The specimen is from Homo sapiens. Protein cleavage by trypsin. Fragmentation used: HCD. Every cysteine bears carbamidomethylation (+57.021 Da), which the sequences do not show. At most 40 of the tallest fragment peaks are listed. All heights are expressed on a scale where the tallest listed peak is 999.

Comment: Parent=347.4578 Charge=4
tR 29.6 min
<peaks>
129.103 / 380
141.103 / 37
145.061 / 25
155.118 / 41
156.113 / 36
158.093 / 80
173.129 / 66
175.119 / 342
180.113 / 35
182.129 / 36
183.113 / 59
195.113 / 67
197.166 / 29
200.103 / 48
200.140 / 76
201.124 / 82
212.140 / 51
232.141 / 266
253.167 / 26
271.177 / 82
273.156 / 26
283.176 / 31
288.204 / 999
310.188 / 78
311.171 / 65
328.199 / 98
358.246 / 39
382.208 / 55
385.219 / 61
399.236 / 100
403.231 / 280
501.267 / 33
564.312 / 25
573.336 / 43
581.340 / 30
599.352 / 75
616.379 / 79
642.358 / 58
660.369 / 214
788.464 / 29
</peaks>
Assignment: KAQASLKSGLDLR
Probability: 99%
Next best: none found
PTMs: none
Molecular formula: C59H107N19O19
Monoisotopic mass: 1385.7991 Da
Precursor error: +2.2 ppm
Explained intensity: 73%
Bonds covered: 9 of 12
Protein: MOB kinase activator 3C (MOB3C, Q70IA8)
Position in protein: 33-45
Taxon: Homo sapiens
Measured neutral mass: 1385.802 Da
Peak identities: {"145.061": "internal SG", "158.093": "y1-NH3", "173.129": "internal SL-CO", "175.119": "y1", "182.129": "b2-H2O", "183.113": "b2-NH3", "200.103": "internal AQ", "200.140": "b2", "201.124": "internal SL", "271.177": "y2-NH3", "273.156": "internal KSG", "288.204": "y2", "310.188": "b3-H2O", "311.171": "b3-NH3", "328.199": "b3", "382.208": "b4-NH3", "385.219": "y3-H2O", "399.236": "b4", "403.231": "y3", "573.336": "y5", "581.340": "b6-H2O", "599.352": "b6", "642.358": "y6-H2O", "660.369": "y6", "788.464": "y7"}